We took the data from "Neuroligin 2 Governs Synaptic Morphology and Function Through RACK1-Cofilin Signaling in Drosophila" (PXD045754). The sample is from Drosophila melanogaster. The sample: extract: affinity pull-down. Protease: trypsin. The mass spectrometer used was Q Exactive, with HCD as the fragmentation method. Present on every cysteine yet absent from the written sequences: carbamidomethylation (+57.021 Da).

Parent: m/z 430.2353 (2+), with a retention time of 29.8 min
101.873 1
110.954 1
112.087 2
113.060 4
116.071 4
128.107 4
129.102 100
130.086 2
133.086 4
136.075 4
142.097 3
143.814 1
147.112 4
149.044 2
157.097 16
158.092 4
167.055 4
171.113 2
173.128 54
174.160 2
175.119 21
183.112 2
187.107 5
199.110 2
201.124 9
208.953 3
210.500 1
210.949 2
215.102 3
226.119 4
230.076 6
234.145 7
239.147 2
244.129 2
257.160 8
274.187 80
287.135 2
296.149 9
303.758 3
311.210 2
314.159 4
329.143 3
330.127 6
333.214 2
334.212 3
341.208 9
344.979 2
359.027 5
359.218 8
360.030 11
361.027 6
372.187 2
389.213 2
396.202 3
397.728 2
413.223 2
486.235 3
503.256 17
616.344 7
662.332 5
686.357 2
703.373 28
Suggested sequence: GVSINDVR (confident, 99%)
Mods: none
Monoisotopic mass: 858.4559 Da
Matched intensity: 72%
Bond coverage: 6 of 7
From protein: Fat-body protein 1 (Fbp1, Q04691)
Location: 790-797
Order taken from the database: G1-V2
Fragment ions: 175.119 = y1 +R; 274.187 = y2 +V; 389.213 = y3 +D; 503.256 = y4 +N; 616.344 = y5 +I; 703.373 = y6 +S; 157.097 = b2 +GV; 244.129 = b3 +S; 158.092 = y1-NH3; 257.160 = y2-NH3; 372.187 = y3-NH3; 486.235 = y4-NH3; 226.119 = b3-H2O; 129.102 = a2; 173.128 = int(SI-CO); 183.112 = int(SI-H2O); 187.107 = int(VS); 201.124 = int(SI); 215.102 = int(DV); 230.076 = int(ND); 329.143 = int(NDV); 112.087 = Imm-R-NH3